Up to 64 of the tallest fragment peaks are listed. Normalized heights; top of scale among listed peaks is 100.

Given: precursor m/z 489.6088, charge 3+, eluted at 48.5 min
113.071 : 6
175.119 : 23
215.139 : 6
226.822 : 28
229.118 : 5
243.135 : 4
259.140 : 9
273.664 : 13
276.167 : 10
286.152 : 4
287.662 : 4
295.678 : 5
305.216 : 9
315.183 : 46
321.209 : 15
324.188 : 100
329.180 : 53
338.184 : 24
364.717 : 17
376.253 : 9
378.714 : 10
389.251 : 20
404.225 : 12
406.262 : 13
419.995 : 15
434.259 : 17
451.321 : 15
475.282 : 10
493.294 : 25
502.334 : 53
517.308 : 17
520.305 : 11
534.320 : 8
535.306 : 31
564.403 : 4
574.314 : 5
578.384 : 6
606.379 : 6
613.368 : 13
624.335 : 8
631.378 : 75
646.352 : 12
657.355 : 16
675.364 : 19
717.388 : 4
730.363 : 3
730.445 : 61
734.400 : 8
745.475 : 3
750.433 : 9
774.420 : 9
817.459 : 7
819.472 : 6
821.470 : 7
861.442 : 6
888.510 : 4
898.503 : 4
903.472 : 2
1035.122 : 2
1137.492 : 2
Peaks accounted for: 175.119 -> y1, 286.152 -> y2-NH3, 305.216 -> cleaved tag, 404.225 -> y3, 406.262 -> b1, 475.282 -> b2-H2O, 493.294 -> b2, 517.308 -> y4, 578.384 -> a3, 606.379 -> b3, 646.352 -> y5, 717.388 -> y6, 750.433 -> b5, 821.470 -> b6, 861.442 -> y8
Ranking:
#1 [+304.2071]-TSLSGAELTQR, probability 99%
Modifications: a TMTpro tag on the N-terminus
Theoretical neutral mass: 1465.8061 Da
Error: -1.0 ppm
Share of listed intensity explained: 17%
Bond coverage: 8 of 10
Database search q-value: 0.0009
Species: Bdellovibrio bacteriovorus
Neutral mass: 1465.805 Da

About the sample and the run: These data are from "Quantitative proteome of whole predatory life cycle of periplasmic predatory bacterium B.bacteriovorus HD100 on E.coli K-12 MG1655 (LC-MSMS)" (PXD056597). The sample analysed here came from Bdellovibrio bacteriovorus HD100. Recorded for this sample: strain: HD100 and K-12 MG1655; material: cell pellet; genotype: wild type; medium: Ca/HEPES buffer. Digestion enzyme: trypsin. The experiment used Orbitrap Fusion Lumos as its mass spectrometer.